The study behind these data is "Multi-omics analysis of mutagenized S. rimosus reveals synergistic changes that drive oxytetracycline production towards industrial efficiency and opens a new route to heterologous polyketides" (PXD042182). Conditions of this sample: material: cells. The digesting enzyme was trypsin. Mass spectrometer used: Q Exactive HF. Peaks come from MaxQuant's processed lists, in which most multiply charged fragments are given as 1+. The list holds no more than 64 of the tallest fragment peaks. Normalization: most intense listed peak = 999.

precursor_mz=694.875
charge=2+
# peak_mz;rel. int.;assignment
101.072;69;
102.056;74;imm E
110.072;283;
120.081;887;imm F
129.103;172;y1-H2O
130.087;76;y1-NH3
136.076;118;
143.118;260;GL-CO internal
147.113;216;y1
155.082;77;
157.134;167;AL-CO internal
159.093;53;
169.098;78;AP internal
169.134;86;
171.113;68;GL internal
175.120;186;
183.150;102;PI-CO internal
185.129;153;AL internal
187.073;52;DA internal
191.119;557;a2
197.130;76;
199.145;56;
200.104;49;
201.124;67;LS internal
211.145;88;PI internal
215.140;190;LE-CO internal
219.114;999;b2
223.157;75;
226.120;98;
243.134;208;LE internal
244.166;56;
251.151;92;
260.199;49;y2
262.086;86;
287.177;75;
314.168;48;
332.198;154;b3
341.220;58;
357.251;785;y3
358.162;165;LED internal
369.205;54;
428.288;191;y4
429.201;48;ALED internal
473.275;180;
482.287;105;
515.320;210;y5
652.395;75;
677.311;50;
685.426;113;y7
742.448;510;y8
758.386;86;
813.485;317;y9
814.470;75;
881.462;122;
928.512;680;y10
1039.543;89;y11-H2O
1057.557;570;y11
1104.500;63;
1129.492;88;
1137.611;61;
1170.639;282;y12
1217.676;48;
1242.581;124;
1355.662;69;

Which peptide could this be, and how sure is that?
FALEDAGGLSAPIK - 0.99

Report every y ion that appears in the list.
y1, y2, y3, y4, y5, y7, y8, y9, y10, y11 and y12.

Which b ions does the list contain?
b2 and b3.

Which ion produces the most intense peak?
That peak, m/z 219.114, is b2: the first 2 residues (FA), charge 1+.